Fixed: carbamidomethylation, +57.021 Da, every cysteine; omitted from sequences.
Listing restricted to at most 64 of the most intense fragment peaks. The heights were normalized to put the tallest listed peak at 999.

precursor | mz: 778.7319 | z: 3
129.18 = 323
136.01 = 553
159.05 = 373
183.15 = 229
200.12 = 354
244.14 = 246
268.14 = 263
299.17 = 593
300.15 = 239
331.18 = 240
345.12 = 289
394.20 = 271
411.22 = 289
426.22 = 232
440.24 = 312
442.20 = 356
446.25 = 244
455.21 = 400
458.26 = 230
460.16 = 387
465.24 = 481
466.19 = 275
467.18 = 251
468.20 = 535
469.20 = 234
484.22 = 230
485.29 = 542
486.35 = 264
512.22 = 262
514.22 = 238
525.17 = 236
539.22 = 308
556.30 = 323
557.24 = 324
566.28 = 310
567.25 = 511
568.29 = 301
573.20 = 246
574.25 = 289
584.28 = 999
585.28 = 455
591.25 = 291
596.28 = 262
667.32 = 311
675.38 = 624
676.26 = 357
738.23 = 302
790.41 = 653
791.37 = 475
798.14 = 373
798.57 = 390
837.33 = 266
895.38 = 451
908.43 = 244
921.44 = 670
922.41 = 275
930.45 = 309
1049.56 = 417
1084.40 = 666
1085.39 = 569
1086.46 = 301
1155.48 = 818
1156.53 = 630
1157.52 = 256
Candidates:
* QAVWVPGLGSAIAYMDTQDIAK	99%
Formula: C105H164N26O32S | Calculated monoisotopic mass: 2333.1726 Da | Precursor mass error: +0.6 ppm | Share of listed intensity explained: 46% | Taxon: Trichodesmium erythraeum | Order not fixed by the main ion series: Q1-A2, P6-L8, S10-I12, I20-K22
Fragment annotation: b5 at 584.28 | y10 at 1155.48 | y8 at 921.44 | y9 at 1084.40 | y7 at 790.41 | y10 13C at 1156.53 | y6 at 675.38 | b3 at 299.17 | y9 13C at 1085.39 | immonium Y at 136.01 | b4 at 485.29 | b5 13C at 585.28 | immonium W at 159.05 | y6 13C at 676.26 | b2 at 200.12 | b5-H2O at 566.28 | y5 at 574.25 | y8 13C at 922.41 | y4 at 446.25 | b9 at 908.43 | y3 at 331.18 | b8²⁺ at 426.22 | b2-NH3 at 183.15

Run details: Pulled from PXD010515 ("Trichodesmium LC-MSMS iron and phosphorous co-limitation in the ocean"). This one is from Trichodesmium erythraeum IMS101. Sample conditions: strain: IMS101. Proteolytic enzyme: trypsin. The mass spectrometer was Orbitrap Fusion. Fragment masses are of low resolution, good to about 0.5 m/z.